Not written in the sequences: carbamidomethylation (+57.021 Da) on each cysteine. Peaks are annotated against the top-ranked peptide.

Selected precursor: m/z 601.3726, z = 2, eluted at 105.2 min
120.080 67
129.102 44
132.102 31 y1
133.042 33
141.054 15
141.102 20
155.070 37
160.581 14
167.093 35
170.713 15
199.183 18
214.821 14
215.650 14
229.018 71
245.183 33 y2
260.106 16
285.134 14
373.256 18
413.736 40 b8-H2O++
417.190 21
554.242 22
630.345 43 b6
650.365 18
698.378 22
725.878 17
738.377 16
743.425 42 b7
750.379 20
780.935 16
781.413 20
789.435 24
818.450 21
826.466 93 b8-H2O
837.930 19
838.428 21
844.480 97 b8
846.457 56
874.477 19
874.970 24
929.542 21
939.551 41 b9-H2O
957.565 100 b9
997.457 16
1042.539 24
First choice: KLSSDVLTLLI, 99%
PTMs: none
Share of listed intensity explained: 38%
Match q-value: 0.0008
Source protein: Lon protease homolog, mitochondrial (LONP1, P36776)
Measured neutral mass: 1200.731 Da
Residues whose order the peaks leave open: K1-V6

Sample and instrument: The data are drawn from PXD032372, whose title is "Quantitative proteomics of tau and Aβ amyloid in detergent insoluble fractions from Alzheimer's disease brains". organism=Homo sapiens. The sample: material: frontal cortex; clinical group: Alzheimer's disease. Enzyme: Lys-N. Recorded with HCD fragmentation (instrument: Orbitrap Eclipse).